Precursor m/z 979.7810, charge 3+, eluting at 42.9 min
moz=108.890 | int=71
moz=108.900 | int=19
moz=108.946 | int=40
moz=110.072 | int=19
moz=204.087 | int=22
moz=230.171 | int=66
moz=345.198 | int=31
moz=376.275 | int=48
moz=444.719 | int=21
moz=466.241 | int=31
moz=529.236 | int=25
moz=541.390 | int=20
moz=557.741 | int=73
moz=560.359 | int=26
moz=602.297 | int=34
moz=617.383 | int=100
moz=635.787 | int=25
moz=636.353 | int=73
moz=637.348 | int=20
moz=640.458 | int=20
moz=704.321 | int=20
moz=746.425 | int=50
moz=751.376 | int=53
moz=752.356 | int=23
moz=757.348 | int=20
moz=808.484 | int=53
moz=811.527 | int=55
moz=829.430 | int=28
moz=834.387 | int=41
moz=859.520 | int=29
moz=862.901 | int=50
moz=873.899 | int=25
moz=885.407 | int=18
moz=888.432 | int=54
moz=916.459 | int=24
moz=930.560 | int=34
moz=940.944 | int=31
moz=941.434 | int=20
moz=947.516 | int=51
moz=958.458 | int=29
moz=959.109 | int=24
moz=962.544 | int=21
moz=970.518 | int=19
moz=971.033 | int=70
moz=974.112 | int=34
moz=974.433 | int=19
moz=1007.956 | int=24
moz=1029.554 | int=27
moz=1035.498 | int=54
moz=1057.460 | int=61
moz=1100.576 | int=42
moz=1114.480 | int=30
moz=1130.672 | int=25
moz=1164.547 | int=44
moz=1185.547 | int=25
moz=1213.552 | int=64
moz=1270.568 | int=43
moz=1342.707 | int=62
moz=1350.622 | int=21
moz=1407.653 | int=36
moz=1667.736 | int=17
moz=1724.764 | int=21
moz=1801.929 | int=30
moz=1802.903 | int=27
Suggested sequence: [TMT6plex]-HTC[Carbamidomethyl]EQGDGVGPYGWEFHDGLSFGR [firm, 99%]
Mods: a TMT 6/10/11-plex tag on the N-terminus and carbamidomethylation on C3; Monoisotopic mass: 2936.3139 Da; Precursor error: +2.5 ppm; Cleavages seen: 14 of 23; From protein: Mannosyl-oligosaccharide glucosidase (Mogs, O88941); Protein's organism: Rattus norvegicus; Precursor neutral mass: 2936.321 Da
Marked peaks:
immonium H: 110.072
intact tag: 230.171
y8(2+): 444.719
y4: 466.241
b7(2+): 529.236
b8(2+): 557.741
b10(2+): 635.787
y6: 636.353
y12(2+): 704.321
y7: 751.376
b4: 757.348
y14(2+): 834.387
y15(2+): 862.901
b5: 885.407
y8: 888.432
y17(2+): 940.944
precursor-17(3+): 974.112
y9: 1035.498
b7: 1057.460
b8: 1114.480
y10: 1164.547
a9: 1185.547
b9: 1213.552
b10: 1270.568
y11: 1350.622
y12: 1407.653
y14: 1667.736
y15: 1724.764
Another precursor seems to contribute: [TMT6plex]-DAGEGGLSLAIEGPSK[TMT6plex] (2+), giving y1 376.275, y3 560.359, b4 602.297, y4 617.383, y5 746.425, b7 829.430, b8 916.459, b10 1100.576, b12 1342.707

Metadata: Sampled organism(s): Rattus norvegicus. Experimental condition: material: adenohypophysis; multiplexed conditions: negative control and GnRH (gonadorelin) treated. The protease used was trypsin. Run on Q Exactive HF, fragmented with HCD.